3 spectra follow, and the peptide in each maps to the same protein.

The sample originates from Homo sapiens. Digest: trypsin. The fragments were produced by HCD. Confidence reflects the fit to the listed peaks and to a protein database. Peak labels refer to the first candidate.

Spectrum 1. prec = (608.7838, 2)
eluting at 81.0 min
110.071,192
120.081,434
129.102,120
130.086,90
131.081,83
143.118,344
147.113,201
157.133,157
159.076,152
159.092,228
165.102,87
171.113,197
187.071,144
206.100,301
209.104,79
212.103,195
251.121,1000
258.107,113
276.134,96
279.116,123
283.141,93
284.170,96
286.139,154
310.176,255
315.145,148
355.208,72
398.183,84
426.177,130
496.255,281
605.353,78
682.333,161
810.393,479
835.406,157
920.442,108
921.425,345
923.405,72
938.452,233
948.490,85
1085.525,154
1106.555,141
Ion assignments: {"a2": 251.121, "y6": 810.393, "imm F": 120.081, "y7-NH3": 921.425, "y3": 496.255, "y2": 310.176, "y7": 938.452, "imm W": 159.092, "y1": 147.113, "y4": 682.333, "y8": 1085.525, "GAW internal": 315.145, "b2": 279.116, "y1-H2O": 129.102, "FQ internal": 276.134, "y1-NH3": 130.086}
Putative IDs:
1) MFQGAWWYK [99%]

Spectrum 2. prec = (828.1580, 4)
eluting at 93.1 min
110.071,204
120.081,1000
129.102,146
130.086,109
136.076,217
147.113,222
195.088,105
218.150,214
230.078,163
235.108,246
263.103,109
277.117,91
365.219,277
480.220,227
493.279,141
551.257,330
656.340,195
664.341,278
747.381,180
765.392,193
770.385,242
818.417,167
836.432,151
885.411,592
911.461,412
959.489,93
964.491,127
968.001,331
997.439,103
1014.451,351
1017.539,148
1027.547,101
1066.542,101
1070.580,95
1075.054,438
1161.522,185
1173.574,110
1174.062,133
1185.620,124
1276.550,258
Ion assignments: {"imm F": 120.081, "y7": 885.411, "b20 2+": 1075.054, "b17 2+": 911.461, "y8": 1014.451, "b18 2+": 968.001, "b5": 551.257, "b6": 664.341, "y3": 365.219, "y10": 1276.550, "DF-CO internal": 235.108, "y6": 770.385, "b4": 480.220, "y1": 147.113, "imm Y": 136.076, "y2": 218.150, "imm H": 110.071, "y5": 656.340, "b7": 765.392, "y9": 1161.522, "b7-H2O": 747.381, "b8-H2O": 818.417, "b2": 230.078, "b8": 836.432, "b19 2+": 1017.539, "y1-H2O": 129.102, "y4": 493.279, "b9": 964.491, "y20 2+": 1173.574, "y1-NH3": 130.086, "DF internal": 263.103, "b20-NH3 2+": 1066.542, "b18-NH3 2+": 959.489, "FE internal": 277.117}
Putative IDs:
1) DNIHALTAQGTSELRVDLVDFEDNYQFAK [99%]

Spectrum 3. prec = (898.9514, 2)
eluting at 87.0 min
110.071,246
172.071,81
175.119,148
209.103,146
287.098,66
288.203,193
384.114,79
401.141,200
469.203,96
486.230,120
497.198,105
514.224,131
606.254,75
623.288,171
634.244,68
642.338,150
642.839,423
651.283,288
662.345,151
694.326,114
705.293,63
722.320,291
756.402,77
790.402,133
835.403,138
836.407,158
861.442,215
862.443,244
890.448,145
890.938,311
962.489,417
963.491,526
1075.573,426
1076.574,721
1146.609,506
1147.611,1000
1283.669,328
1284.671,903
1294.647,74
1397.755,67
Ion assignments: {"y11": 1146.609, "y10": 1075.573, "y9": 962.489, "y12": 1283.669, "b7": 722.320, "b6": 651.283, "imm H": 110.071, "y8": 861.442, "b4": 401.141, "y2": 288.203, "a6": 623.288, "y6": 662.345, "y12 2+": 642.338, "y1": 175.119, "HA internal": 209.103, "b8": 835.403, "y7": 790.402, "b5": 514.224, "a5": 486.230, "a7": 694.326, "b5-NH3": 497.198, "b2": 172.071, "b4-NH3": 384.114, "b3": 287.098, "b7-NH3": 705.293}
Putative IDs:
1) GNDNIHALTAQGTSELR [99%]

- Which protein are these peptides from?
  Ficolin-2 (FCN2, Q15485).

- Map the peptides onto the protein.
  GNDNIHALTAQGTSELR (176-192), DNIHALTAQGTSELRVDLVDFEDNYQFAK (178-206), MFQGAWWYK (260-268).

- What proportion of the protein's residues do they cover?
  40 out of 313 residues (13%).